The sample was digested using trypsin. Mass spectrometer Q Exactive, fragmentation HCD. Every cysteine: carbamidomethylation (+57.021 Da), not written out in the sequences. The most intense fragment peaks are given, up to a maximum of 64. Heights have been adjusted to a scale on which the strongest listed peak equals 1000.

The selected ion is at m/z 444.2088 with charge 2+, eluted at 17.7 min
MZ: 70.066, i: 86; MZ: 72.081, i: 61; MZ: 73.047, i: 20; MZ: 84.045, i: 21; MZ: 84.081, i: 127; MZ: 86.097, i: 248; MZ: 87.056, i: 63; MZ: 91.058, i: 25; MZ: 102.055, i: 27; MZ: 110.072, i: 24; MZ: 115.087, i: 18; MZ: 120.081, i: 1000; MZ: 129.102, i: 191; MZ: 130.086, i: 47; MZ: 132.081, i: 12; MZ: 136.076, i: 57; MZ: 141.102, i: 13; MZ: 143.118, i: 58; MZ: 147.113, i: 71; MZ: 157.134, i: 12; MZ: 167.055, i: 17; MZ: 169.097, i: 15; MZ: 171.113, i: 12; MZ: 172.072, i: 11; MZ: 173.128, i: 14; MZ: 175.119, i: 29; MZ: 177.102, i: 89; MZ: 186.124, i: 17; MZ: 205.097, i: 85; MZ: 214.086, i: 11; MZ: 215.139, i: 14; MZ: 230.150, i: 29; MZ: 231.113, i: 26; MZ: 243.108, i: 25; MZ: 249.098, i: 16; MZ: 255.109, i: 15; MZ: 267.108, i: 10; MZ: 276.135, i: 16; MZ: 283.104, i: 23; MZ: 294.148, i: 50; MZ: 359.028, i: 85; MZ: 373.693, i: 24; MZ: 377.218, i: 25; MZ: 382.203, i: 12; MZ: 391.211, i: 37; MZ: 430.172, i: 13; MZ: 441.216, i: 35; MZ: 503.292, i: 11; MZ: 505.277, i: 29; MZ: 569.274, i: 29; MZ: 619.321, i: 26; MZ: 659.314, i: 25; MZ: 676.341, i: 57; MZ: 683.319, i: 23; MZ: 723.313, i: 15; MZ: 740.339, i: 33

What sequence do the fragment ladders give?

The neutral mass is 886.403 Da for the 2+ precursor at m/z 444.2088.

Here is the y series, read from the C-terminus and starting from water plus a proton (19.018):
y1 147.113: +128.095 = K
y2 294.148: +147.035 = M(+15.99)
y3 441.216: +147.068 = F
y? 569.274: +128.058 = a gap consistent with Q, or A + G
y? 683.319: +114.045 = N
y? 740.339: +57.020 = G
Interval from the last y ion to the full peptide (MH+): 147.07 = F

Reading, N- to C-terminus: FGN[128.058]FM(ox)K (unresolved stretches are given as masses).

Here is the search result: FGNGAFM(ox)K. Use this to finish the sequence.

128.058 = GA (calculated 128.059)
The peptide's calculated mass is 886.401 Da.

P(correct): 99%
Peak labels:
ion	m/z
imm(K-17)	84.081
imm(N)	87.056
imm(F)	120.081
y1-18	129.102
y1-17	130.086
y1	147.113
int GN	172.072
a2	177.102
b2	205.097
y2-64	230.150
int NGA	243.108
y2-18	276.135
y2	294.148
y3-64	377.218
b5-17	430.172
y3	441.216
y5-64	505.277
y5	569.274
y6-64	619.321
y7-64	676.341
y6	683.319
y7-17	723.313
y7	740.339